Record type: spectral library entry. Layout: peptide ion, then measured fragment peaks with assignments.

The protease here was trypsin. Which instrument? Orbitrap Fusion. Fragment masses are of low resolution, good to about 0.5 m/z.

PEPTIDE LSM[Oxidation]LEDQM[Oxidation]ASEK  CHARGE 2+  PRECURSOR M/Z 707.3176
129.03(31) y1-H2O
187.01(31)
200.10(32)
233.11(33)
235.07(25)
261.07(28)
348.04(61) b3
369.24(28)
409.10(24)
434.15(40) y4
441.03(27)
461.05(26) b4
500.48(29)
520.14(27)
543.47(33)
575.20(39)
591.10(41)
591.60(26)
596.13(29)
597.23(25)
598.99(26)
603.01(38)
607.21(48) y10++
607.64(30)
620.16(41)
623.24(31)
634.82(45)
636.23(27)
641.08(30)
643.06(26)
645.74(25)
646.21(27)
647.57(28)
650.56(42)
652.95(26)
654.67(44)
665.71(29)
674.70(56)
675.20(29)
676.64(25)
680.18(25)
685.19(25)
687.20(30) b6-H2O
688.75(26)
697.66(27)
698.67(55)
710.27(33)
760.27(33)
820.24(26)
823.19(35)
824.32(85) y7
826.31(38)
859.34(40)
867.22(31)
872.29(26)
889.27(43)
953.38(100) y8
954.36(27) y8 M+1
997.30(27)
1002.34(26)
1066.40(79) y9
1067.40(34) y9 M+1
1113.47(28)
1213.38(30) y10
Probability correct: 99%